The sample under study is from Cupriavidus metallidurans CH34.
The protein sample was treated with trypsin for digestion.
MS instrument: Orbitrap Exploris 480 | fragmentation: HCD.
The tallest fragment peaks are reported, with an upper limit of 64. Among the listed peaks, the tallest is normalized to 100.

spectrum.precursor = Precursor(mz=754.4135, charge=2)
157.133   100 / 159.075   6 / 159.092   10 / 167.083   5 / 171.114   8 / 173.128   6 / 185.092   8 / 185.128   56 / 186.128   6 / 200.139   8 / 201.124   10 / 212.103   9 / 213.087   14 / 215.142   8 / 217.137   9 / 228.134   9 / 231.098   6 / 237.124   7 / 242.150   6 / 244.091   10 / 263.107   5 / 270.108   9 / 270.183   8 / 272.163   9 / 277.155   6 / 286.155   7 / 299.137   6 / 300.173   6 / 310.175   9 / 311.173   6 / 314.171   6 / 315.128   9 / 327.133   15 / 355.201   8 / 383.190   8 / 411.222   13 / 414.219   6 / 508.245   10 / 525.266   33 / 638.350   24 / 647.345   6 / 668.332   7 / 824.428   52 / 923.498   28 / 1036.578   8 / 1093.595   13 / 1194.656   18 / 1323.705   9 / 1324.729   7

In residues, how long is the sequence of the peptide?
Residues: 13.

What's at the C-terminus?
Lysine (K).

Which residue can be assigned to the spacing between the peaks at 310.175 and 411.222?
Difference 101.047, in line with threonine (T) (residue mass 101.048).

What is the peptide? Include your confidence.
{"ALETGLVWINTYK": "confident"}

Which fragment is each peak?
310.175 [y2]; 411.222 [y3]; 525.266 [y4]; 638.350 [y5]; 824.428 [y6]; 923.498 [y7]; 1036.578 [y8]; 1093.595 [y9]; 1194.656 [y10]; 1323.705 [y11]; 185.128 [b2]; 314.171 [b3]; 508.245 [y4-NH3]; 157.133 [a2]; 159.075 [internal TG]; 171.114 [internal GL]; 200.139 [internal IN-CO]; 213.087 [internal ET-H2O]; 228.134 [internal IN]; 231.098 [internal ET]; 286.155 [internal VW]; 300.173 [internal WI]; 159.092 [immonium W]